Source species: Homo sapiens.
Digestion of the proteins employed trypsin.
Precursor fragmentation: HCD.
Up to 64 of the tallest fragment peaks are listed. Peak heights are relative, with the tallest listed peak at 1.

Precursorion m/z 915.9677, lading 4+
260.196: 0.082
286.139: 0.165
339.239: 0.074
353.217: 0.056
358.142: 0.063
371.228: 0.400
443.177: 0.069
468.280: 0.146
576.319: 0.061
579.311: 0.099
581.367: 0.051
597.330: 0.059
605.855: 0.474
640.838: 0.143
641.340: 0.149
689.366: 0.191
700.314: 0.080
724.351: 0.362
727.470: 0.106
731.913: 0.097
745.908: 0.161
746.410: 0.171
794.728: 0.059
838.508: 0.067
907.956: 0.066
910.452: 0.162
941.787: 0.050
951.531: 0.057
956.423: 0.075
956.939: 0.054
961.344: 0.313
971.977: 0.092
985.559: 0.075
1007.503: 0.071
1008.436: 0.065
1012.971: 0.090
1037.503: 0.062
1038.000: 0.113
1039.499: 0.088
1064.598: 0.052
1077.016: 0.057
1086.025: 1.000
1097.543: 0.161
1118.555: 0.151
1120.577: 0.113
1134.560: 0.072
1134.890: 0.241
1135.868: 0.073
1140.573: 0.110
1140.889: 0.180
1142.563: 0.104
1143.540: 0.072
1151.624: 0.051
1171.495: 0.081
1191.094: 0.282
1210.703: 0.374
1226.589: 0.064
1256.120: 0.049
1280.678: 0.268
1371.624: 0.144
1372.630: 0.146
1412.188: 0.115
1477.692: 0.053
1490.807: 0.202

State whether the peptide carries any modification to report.
No reportable modification.

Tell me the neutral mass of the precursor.
3659.842 Da, which is the difference m/z − 1.00728 multiplied by 4.

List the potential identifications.
IKEPIKEPSEEPLPMETEEEDPKEEPIKEIK (99%)

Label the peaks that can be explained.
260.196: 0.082 [y2]
286.139: 0.165 [?]
339.239: 0.074 [internal PIK]
353.217: 0.056 [b3-H2O]
358.142: 0.063 [internal PME]
371.228: 0.400 [b3]
443.177: 0.069 [internal EPSE]
468.280: 0.146 [b4]
576.319: 0.061 [b10(2+)]
579.311: 0.099 [?]
581.367: 0.051 [b5]
597.330: 0.059 [?]
605.855: 0.474 [y10(2+)]
640.838: 0.143 [b11(2+)]
641.340: 0.149 [b11(2+) isotope]
689.366: 0.191 [b12(2+)]
700.314: 0.080 [?]
724.351: 0.362 [y18(3+)]
727.470: 0.106 [y6]
731.913: 0.097 [?]
745.908: 0.161 [b13(2+)]
746.410: 0.171 [b13(2+) isotope]
794.728: 0.059 [?]
838.508: 0.067 [b7]
907.956: 0.066 [?]
910.452: 0.162 [?]
941.787: 0.050 [y24(3+)]
951.531: 0.057 [?]
956.423: 0.075 [?]
956.939: 0.054 [?]
961.344: 0.313 [?]
971.977: 0.092 [y16(2+)]
985.559: 0.075 [y8]
1007.503: 0.071 [?]
1008.436: 0.065 [?]
1012.971: 0.090 [?]
1037.503: 0.062 [y17(2+)]
1038.000: 0.113 [y17(2+) isotope]
1039.499: 0.088 [?]
1064.598: 0.052 [?]
1077.016: 0.057 [y18-H2O(2+)]
1086.025: 1.000 [y18(2+)]
1097.543: 0.161 [y28(3+)]
1118.555: 0.151 [?]
1120.577: 0.113 [?]
1134.560: 0.072 [b29(3+)]
1134.890: 0.241 [b29(3+) isotope]
1135.868: 0.073 [?]
1140.573: 0.110 [?]
1140.889: 0.180 [?]
1142.563: 0.104 [y19(2+)]
1143.540: 0.072 [?]
1151.624: 0.051 [b10]
1171.495: 0.081 [?]
1191.094: 0.282 [y20(2+)]
1210.703: 0.374 [y10]
1226.589: 0.064 [?]
1256.120: 0.049 [?]
1280.678: 0.268 [b11]
1371.624: 0.144 [?]
1372.630: 0.146 [?]
1412.188: 0.115 [y24(2+)]
1477.692: 0.053 [?]
1490.807: 0.202 [b13]